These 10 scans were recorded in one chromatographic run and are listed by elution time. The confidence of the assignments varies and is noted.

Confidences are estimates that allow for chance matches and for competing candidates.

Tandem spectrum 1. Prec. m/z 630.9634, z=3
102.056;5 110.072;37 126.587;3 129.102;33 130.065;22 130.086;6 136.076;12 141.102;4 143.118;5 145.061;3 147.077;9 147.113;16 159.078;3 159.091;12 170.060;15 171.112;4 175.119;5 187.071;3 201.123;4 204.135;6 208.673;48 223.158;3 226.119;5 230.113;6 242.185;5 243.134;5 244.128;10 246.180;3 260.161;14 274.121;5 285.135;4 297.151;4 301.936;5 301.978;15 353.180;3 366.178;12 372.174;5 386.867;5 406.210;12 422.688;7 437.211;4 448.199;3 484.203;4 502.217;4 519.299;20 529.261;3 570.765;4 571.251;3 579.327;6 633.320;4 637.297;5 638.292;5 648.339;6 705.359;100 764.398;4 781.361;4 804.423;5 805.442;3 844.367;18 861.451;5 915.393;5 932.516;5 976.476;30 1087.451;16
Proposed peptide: IKEDENDAN(+0.98)GVGEIC(+57.02)VK (probable, 90%)
Annotated peaks: y1 at 147.113; y2 at 246.180; y3 at 406.210; y4 at 519.299; y5 at 648.339; y6 at 705.359; y6^2 at 353.180; y7 at 804.423; y8 at 861.451; y9 at 976.476; b2 at 242.185; b7 at 844.367; b7^2 at 422.688; b8 at 915.393; b10 at 1087.451; y1-H2O at 129.102; y1-NH3 at 130.086; int KEDE at 502.217; imm. E at 102.056

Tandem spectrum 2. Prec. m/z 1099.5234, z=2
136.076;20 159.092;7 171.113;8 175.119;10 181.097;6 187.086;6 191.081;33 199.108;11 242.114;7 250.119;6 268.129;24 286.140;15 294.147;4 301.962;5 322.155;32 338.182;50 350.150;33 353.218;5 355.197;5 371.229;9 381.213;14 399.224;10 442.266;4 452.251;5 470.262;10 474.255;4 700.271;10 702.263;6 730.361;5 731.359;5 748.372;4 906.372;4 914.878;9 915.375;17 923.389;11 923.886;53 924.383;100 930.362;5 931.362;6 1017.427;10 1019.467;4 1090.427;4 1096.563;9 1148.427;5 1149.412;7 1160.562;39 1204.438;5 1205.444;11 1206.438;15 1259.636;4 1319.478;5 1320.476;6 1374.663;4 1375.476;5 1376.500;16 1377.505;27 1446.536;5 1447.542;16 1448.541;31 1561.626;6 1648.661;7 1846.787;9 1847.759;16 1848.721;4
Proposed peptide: ATSITGYEDVPVNDEQALM(+15.99)K with an M+1 precursor (probable, 85%); or another sequence or form (outside chance, 15%)
Annotated peaks: y2 at 294.147; y10 at 1160.562; y11 at 1259.636; y12 at 1374.663; b5 at 474.255; y10-CH4SO at 1096.563; b3-H2O at 242.114; b4-H2O at 355.197; b10-H2O at 1019.467; imm. Y at 136.076

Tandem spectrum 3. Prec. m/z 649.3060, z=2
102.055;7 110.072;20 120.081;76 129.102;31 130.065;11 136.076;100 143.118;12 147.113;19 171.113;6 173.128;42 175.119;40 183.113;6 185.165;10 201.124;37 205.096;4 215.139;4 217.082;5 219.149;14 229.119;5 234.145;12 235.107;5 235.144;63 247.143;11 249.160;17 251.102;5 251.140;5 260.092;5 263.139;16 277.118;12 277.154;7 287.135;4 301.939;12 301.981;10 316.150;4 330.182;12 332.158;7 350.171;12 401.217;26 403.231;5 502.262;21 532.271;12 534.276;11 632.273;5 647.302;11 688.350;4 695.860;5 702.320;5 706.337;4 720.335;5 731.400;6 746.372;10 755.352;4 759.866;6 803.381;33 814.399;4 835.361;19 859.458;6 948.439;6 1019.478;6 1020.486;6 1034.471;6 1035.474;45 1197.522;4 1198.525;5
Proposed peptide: VYSLDW(+31.99)TPER (probable, 90%)
Annotated peaks: y1 at 175.119; y3 at 401.217; y4 at 502.262; y5 at 720.335; y6 at 835.361; y7 at 948.439; y8 at 1035.474; y9 at 1198.525; b2 at 263.139; b3 at 350.171; y2-NH3 at 287.135; y5-H2O at 702.320; b3-H2O at 332.158; a2 at 235.144; int SLD at 316.150; imm. E at 102.055; imm. Y at 136.076

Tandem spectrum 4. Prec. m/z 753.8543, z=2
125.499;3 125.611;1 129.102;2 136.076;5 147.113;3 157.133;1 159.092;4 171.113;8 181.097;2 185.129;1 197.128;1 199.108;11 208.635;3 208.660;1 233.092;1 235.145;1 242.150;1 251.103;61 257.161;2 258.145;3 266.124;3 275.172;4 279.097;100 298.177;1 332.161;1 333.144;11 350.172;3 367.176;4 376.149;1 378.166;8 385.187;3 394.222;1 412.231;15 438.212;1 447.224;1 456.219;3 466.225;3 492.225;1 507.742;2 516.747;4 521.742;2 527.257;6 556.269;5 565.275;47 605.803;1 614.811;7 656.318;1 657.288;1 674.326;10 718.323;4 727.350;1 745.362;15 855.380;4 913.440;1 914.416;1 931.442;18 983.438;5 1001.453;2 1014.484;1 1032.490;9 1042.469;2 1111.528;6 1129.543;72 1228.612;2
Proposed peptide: N(+0.98)YVPTWAFDHQK (secure, 98%)
Annotated peaks: y1 at 147.113; y2 at 275.172; y3 at 412.231; y4 at 527.257; y5 at 674.326; y6 at 745.362; y7 at 931.442; y7^2 at 466.225; y8 at 1032.490; y8^2 at 516.747; y9 at 1129.543; y9^2 at 565.275; y10 at 1228.612; y10^2 at 614.811; b2 at 279.097; b3 at 378.166; y1-H2O at 129.102; y2-H2O at 257.161; y2-NH3 at 258.145; y3-H2O at 394.222; y5-H2O at 656.318; y6-H2O at 727.350; y7-H2O at 913.440; y7-NH3 at 914.416; y8-H2O at 1014.484; y8-H2O^2 at 507.742; y9-H2O at 1111.528; y9-H2O^2 at 556.269; y10-H2O^2 at 605.803; a2 at 251.103; a3 at 350.172; int PT-CO at 171.113; int PT-H2O at 181.097; int VP at 197.128; int PT at 199.108; int HQ at 266.124; int VPT at 298.177; int PTW-H2O at 367.176; int PTW at 385.187; int PTWAFD at 718.323; imm. Y at 136.076; imm. W at 159.092

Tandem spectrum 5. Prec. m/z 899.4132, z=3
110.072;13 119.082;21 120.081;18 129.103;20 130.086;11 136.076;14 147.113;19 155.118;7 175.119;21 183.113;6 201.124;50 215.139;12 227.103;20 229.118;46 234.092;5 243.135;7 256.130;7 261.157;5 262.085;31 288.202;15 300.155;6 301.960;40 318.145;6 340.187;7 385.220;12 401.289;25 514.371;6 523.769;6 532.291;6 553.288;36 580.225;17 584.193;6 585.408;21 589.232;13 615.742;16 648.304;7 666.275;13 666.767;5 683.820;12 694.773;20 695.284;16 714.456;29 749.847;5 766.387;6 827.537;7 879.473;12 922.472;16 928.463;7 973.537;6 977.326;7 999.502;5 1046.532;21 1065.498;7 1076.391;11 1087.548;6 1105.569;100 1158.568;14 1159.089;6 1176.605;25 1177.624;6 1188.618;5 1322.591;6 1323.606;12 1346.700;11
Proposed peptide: TC(+57.02)FEM(+15.99)YEVTATGLAPEIAYFHTK with an M+1 precursor (probable, 90%)
Annotated peaks: y1 at 147.113; y3 at 385.220; y4 at 532.291; y6 at 766.387; y7 at 879.473; y9 at 1105.569; y9^2 at 553.288; y10 at 1176.605; y12 at 1346.700; b2 at 262.085; y1-H2O at 129.103; y1-NH3 at 130.086; y9-H2O at 1087.548; a2 at 234.092; int PEI at 340.187; imm. H at 110.072; imm. F at 120.081; imm. Y at 136.076

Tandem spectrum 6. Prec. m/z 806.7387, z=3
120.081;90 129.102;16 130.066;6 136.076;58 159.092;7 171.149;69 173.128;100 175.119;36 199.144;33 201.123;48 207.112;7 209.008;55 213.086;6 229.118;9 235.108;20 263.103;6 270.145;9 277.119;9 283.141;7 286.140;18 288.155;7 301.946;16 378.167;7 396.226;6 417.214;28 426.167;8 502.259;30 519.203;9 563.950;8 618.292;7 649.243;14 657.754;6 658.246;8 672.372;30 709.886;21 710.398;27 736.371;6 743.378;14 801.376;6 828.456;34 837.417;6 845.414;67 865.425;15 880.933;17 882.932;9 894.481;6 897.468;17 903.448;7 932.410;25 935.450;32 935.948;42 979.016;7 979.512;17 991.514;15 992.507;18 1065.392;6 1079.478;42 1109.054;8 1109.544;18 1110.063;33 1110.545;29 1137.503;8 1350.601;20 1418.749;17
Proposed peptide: SISFLPINAHSISVM(+15.99)WAQEDR with an M+1 precursor (uncertain, 55%); or another sequence or form (uncertain, 45%)
Annotated peaks: y1 at 175.119; y5 at 618.292; y9 at 1137.503; y16^2 at 935.450; y19^2 at 1109.054; b2 at 201.123; b3 at 288.155; y16-CH4SO^2 at 903.448; b3-H2O at 270.145; b4-H2O at 417.214; a2 at 173.128; int PINA at 396.226; imm. F at 120.081; imm. W at 159.092; y16^2 M+1 at 935.948

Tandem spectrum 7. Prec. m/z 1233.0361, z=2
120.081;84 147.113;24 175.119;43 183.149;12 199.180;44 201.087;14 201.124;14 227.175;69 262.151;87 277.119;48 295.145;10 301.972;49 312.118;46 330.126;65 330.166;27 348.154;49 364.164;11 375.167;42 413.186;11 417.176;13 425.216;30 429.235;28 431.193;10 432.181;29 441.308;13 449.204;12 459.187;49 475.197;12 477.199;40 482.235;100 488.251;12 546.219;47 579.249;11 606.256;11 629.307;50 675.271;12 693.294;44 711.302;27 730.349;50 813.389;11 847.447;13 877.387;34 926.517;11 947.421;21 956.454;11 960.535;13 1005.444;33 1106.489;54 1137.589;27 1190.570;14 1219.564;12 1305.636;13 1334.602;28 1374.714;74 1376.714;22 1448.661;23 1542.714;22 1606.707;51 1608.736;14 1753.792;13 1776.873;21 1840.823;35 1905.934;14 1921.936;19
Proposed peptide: EAEFFSFGTNDLTQM(+15.99)TFGYSR with an M+1 precursor (secure, 99%)
Annotated peaks: y1 at 175.119; y2 at 262.151; y3 at 425.216; y4 at 482.235; y5 at 629.307; y6 at 730.349; y7 at 877.387; y8 at 1005.444; y9 at 1106.489; y10 at 1219.564; y11 at 1334.602; y12 at 1448.661; y14 at 1606.707; y15 at 1753.792; y16 at 1840.823; b2 at 201.087; b3 at 330.126; b4 at 477.199; b6 at 711.302; y7-CH4SO at 813.389; y14-CH4SO at 1542.714; b3-H2O at 312.118; b4-H2O at 459.187; b5-H2O at 606.256; b6-H2O at 693.294; a4 at 449.204; int EF at 277.119; int FF at 295.145; int DLT at 330.166; int AEF at 348.154; imm. F at 120.081

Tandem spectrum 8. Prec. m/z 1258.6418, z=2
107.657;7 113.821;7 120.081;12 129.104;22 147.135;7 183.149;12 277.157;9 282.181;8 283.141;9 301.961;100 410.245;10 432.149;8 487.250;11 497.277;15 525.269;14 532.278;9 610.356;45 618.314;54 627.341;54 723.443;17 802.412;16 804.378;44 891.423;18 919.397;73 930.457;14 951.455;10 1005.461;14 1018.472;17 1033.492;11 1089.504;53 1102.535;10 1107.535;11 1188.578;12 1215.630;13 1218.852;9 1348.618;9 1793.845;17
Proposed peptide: IPGGATLIFDTELVAVN(+0.98)GEPSSEAK (probable, 90%)
Annotated peaks: y6 at 618.314; y8 at 804.378; y9 at 919.397; y10 at 1018.472; y11 at 1089.504; y12 at 1188.578; y17 at 1793.845; b6 at 497.277; b7 at 610.356; b8 at 723.443; b12 at 1215.630; y1-H2O at 129.104; a2 at 183.149; int PGGA at 283.141; imm. F at 120.081

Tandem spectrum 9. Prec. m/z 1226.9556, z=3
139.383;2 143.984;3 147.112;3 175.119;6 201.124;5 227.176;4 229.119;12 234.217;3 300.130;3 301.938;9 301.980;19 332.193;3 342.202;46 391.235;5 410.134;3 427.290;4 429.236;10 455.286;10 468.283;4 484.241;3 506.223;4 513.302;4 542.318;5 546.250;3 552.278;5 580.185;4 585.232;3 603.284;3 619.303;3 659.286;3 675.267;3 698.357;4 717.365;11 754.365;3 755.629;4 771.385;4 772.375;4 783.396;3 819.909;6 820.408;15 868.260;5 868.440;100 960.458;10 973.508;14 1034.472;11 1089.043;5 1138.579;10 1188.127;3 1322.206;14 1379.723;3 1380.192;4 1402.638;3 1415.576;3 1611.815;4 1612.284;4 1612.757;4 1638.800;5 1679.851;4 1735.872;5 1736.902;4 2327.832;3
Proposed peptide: LDILSDDFDPTAVVTEPLPPPVTNGIGADKGGGGGER with an M+2 precursor (probable, 90%)
Annotated peaks: y1 at 175.119; y8 at 717.365; y11 at 960.458; y17^2 at 771.385; y18 at 1638.800; y18^2 at 819.909; y19 at 1735.872; y19^2 at 868.440; y21^2 at 973.508; y28^2 at 1322.206; y29^2 at 1379.723; b2 at 229.119; b3 at 342.202; b4 at 455.286; b5 at 542.318; b7 at 772.375; b9 at 1034.472; b7-H2O at 754.365; a2 at 201.124; a4 at 427.290; int IL at 227.176; int PPPV at 391.235; int DILS at 429.236; int PTAVV at 468.283; y18^2 M+1 at 820.408

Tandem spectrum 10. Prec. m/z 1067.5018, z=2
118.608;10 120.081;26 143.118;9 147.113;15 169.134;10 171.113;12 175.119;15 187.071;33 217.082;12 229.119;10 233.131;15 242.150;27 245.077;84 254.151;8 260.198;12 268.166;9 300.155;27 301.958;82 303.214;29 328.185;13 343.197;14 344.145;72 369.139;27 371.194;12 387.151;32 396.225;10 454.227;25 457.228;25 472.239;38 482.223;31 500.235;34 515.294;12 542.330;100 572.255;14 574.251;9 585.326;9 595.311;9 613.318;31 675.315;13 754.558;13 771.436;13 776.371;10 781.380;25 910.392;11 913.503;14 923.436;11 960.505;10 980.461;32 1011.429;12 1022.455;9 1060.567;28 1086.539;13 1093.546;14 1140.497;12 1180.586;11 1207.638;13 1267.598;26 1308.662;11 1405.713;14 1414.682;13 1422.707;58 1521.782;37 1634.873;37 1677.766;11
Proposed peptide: DEVLDFFSSLGFTC(+57.02)PDRK with an M+1 precursor (secure, 99%)
Annotated peaks: y1 at 147.113; y2 at 303.214; y4 at 515.294; y6 at 776.371; y7 at 923.436; y8 at 980.461; y9 at 1093.546; y10 at 1180.586; y11 at 1267.598; y12 at 1414.682; y13^2 at 781.380; b2 at 245.077; b3 at 344.145; b4 at 457.228; b5 at 572.255; b9-H2O at 1022.455; a2 at 217.082; int VLD at 328.185; imm. F at 120.081

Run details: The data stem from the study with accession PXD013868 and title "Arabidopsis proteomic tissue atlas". Source organism: Arabidopsis thaliana. Atlas of the proteome and phosphoproteome of 30 tissues of Arabidopsis thaliana Col-0, with protein complex profiling by size-exclusion chromatography in leaf, flower and root, and a seed protein chase experiment with cycloheximide or MG132 over 8 to 24 h. Each sample was deeply fractionated offline, so runs are fractions of samples. Sample details: strain: Columbia-0; genotype: wild type. The enzyme used for digestion was trypsin. MS instrument: Q Exactive HF | fragmentation: HCD.